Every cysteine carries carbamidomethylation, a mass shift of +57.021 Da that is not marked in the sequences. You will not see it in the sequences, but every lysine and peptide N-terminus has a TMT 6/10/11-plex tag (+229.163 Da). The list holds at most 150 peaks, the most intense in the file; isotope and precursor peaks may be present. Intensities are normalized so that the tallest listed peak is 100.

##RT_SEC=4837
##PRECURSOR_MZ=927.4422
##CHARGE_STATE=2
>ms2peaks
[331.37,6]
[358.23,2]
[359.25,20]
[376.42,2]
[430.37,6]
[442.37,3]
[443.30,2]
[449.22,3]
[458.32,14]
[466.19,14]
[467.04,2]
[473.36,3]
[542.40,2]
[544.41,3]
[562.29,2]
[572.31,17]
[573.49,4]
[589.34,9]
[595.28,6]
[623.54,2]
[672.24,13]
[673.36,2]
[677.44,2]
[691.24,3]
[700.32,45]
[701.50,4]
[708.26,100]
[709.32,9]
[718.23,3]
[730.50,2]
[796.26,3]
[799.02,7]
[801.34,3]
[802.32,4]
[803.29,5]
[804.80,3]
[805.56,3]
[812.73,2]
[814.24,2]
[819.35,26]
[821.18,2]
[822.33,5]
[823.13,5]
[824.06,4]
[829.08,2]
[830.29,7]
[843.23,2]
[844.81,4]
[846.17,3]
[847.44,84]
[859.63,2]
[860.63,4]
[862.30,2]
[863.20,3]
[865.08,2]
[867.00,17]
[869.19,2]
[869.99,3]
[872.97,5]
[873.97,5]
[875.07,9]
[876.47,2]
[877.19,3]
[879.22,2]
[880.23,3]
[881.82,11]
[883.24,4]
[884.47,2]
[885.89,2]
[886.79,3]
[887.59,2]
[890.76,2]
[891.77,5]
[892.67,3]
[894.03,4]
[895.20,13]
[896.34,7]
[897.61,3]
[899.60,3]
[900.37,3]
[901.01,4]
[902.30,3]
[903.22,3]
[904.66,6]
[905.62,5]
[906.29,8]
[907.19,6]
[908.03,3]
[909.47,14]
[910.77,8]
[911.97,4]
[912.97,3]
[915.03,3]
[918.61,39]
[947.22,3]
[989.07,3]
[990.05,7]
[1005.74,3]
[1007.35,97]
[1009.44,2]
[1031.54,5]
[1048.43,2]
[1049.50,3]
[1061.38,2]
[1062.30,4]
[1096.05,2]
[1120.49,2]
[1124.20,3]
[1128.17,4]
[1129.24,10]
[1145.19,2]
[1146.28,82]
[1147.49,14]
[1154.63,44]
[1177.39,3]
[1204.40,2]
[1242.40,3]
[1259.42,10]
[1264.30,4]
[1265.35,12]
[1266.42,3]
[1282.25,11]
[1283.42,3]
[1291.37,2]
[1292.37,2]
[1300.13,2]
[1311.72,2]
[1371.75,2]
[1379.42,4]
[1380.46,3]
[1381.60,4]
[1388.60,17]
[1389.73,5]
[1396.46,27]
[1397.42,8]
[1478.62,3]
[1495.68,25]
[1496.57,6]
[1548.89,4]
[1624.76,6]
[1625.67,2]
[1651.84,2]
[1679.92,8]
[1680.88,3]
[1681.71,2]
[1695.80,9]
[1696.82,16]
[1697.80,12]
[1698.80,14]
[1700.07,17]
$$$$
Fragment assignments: 708.26 = y5, 1007.35 = y8, 847.44 = b5, 700.32 = b4, 1154.63 = y9, 918.61 = precursor-H2O++, 1396.46 = y11, 819.35 = a5, 1495.68 = y12, 359.25 = b1, 572.31 = b3, 1388.60 = b10, 466.19 = y3, 458.32 = b2, 709.32 = y5 isotope, 1397.42 = y11 isotope, 430.37 = a2, 595.28 = y4, 1496.57 = y12 isotope, 1389.73 = b10 isotope, 1031.54 = b7, 701.50 = b4 isotope, 573.49 = b3 isotope, 691.24 = y5-NH3, 1478.62 = y12-NH3, 544.41 = a3, 1371.75 = b10-NH3, 467.04 = y3 isotope
Sequence: EVNQFPSDIECMR
Match confidence: very strong, 99%
Mods: only the fixed ones
Formula: C75[13C]4H125N20[15N]O26S2
Precursor mass error: +2.6 ppm
Intensity explained: 50%
Protein's organism: Homo sapiens
Measured neutral mass: 1852.870 Da
Order taken from the database: P6-S7, C11-R13

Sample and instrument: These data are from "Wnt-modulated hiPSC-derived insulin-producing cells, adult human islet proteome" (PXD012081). Species: Homo sapiens. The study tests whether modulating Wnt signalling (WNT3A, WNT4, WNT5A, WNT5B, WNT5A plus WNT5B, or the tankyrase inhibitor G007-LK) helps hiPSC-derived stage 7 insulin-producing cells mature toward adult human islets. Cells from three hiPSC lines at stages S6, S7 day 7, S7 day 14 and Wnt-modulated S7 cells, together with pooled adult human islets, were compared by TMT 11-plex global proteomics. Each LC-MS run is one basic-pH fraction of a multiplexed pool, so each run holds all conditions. The proteins had been digested by trypsin. Mass spectrometer: Orbitrap Fusion. Fragmentation method: CID. Low-resolution MS/MS; allow 0.5 m/z on fragment masses.